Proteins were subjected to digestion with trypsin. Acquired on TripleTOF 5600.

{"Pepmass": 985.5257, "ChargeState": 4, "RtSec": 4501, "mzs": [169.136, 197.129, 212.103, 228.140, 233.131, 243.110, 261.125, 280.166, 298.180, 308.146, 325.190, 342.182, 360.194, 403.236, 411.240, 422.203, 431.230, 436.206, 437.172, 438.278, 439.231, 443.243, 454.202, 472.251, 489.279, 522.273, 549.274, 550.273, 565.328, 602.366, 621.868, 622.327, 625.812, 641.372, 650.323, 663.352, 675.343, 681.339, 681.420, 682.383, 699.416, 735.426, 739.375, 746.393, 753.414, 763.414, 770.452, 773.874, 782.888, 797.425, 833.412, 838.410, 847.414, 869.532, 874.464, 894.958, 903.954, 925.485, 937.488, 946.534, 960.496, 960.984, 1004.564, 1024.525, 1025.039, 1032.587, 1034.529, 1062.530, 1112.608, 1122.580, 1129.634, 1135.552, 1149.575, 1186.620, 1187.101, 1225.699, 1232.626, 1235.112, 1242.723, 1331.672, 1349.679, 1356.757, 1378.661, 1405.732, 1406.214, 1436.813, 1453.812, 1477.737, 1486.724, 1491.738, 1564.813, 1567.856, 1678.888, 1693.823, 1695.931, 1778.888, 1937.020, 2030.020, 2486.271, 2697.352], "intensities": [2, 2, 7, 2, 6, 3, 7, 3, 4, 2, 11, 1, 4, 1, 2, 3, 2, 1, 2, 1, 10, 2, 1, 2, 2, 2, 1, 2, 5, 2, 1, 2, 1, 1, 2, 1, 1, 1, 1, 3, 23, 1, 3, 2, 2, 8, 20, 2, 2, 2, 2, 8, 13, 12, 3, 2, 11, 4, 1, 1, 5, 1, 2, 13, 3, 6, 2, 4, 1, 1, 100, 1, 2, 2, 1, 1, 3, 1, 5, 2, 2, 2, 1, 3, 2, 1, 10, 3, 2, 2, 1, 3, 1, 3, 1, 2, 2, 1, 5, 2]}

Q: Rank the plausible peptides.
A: ITTLGSSHGAHSTVQSEILQPVQNPNLPYVAPISGGLR
Estimated confidence: 0.99

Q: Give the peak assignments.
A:
| m/z | ion |
|---|---|
| 489.28 | y5 |
| 602.37 | y6 |
| 699.42 | y7 |
| 770.45 | y8 |
| 869.53 | y9 |
| 1032.59 | y10 |
| 1129.63 | y11 |
| 565.33 | y11++ |
| 1242.72 | y12 |
| 621.87 | y12++ |
| 1356.76 | y13 |
| 1453.81 | y14 |
| 1567.86 | y15 |
| 1695.93 | y16 |
| 946.53 | y18++ |
| 797.43 | b8 |
| 925.49 | b10 |
| 1062.53 | b11 |
| 1149.58 | b12 |
| 625.81 | b13++ |
| 1349.68 | b14 |
| 675.34 | b14++ |
| 1477.74 | b15 |
| 739.38 | b15++ |
| 782.89 | b16++ |
| 1693.82 | b17 |
| 847.41 | b17++ |
| 903.95 | b18++ |
| 960.50 | b19++ |
| 1024.53 | b20++ |
| 1122.58 | b22++ |
| 1186.62 | b23++ |
| 2486.27 | b24 |
| 2697.35 | b26 |
| 1405.73 | b27++ |
| 937.49 | b27+++ |
| 472.25 | y5-NH3 |
| 682.38 | y7-NH3 |
| 753.41 | y8-NH3 |
| 1112.61 | y11-NH3 |
| 1225.70 | y12-NH3 |
| 1436.81 | y14-NH3 |
| 1678.89 | y16-NH3 |
| 197.13 | b2-H2O |
| 298.18 | b3-H2O |
| 1232.63 | b13-H2O |
| 1331.67 | b14-H2O |
| 773.87 | b16-H2O++ |
| 838.41 | b17-H2O++ |
| 894.96 | b18-H2O++ |
| 2030.02 | b20-H2O |
| 1235.11 | b24-NH3++ |
| 212.10 | int NP |
| 233.13 | int PY-CO |
| 243.11 | int QN |
| 261.13 | int PY |
| 325.19 | int QPV |
| 360.19 | int PYV |
| 431.23 | int PYVA |
| 439.23 | int PVQN |
| 641.37 | int PYVAPI |
| 650.32 | int PVQNPN |

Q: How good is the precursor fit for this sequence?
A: Error +2.2 ppm vs. calculated m/z 985.5235.

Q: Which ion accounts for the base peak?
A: The ion y11 gives the peak at m/z 1129.634; it corresponds to the last 11 residues (PYVAPISGGLR), charge 1+.